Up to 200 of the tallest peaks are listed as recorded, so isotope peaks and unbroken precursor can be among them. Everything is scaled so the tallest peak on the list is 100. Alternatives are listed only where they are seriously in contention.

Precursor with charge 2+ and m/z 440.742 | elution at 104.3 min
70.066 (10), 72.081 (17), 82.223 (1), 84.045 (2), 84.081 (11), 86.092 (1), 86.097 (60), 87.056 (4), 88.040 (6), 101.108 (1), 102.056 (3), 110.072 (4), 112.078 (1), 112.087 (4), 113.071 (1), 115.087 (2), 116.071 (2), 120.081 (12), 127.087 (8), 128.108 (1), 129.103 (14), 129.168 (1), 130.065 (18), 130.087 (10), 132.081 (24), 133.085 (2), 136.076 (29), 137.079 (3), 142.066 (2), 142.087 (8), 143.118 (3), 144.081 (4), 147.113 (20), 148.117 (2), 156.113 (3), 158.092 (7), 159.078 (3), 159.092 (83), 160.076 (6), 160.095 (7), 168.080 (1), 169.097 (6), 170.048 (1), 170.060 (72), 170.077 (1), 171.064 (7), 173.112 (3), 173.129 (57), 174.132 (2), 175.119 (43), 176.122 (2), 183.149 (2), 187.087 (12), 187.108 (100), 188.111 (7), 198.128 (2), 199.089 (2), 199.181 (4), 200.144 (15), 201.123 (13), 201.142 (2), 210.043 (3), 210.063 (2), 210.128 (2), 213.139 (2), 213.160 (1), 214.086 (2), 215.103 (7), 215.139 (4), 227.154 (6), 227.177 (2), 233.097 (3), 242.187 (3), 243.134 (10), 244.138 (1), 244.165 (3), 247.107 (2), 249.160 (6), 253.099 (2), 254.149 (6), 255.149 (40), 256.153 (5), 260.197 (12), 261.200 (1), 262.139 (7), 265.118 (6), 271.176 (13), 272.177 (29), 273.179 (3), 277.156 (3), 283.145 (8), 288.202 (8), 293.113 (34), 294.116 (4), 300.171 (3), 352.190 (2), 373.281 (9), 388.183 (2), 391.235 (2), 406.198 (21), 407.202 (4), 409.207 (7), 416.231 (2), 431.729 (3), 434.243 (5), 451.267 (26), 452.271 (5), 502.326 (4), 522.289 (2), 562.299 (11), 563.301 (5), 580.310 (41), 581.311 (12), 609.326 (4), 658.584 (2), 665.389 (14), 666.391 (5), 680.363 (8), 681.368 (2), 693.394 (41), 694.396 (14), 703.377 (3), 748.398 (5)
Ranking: {"SLASLFDK": "very high, 99%"}
Bonds covered: 6 of 7; Protein's organism: Caenorhabditis elegans; Precursor neutral mass: 879.469 Da; Residues whose order the peaks leave open: S1-L2
Marked peaks: 84.081 -> imm. K-NH3, 86.097 -> imm. L/I, 88.040 -> imm. D, 101.108 -> imm. K, 120.081 -> imm. F, 129.103 -> y1-H2O, 130.087 -> y1-NH3, 147.113 -> y1, 148.117 -> y1 M+1, 173.129 -> a2, 174.132 -> a2 M+1, 201.123 -> b2, 244.165 -> a3, 254.149 -> b3-H2O, 262.139 -> y2, 409.207 -> y3, 431.729 -> precursor-H2O^2+, 522.289 -> y4, 609.326 -> y5, 680.363 -> y6, 681.368 -> y6 M+1

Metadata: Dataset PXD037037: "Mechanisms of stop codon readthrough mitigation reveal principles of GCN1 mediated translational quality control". The study's record names Caenorhabditis elegans and Homo sapiens. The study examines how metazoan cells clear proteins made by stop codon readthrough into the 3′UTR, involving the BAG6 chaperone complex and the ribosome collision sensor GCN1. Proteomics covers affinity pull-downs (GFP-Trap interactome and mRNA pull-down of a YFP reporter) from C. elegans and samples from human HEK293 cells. Proteins were subjected to digestion with trypsin. Instrument: Q Exactive HF (fragmentation by HCD).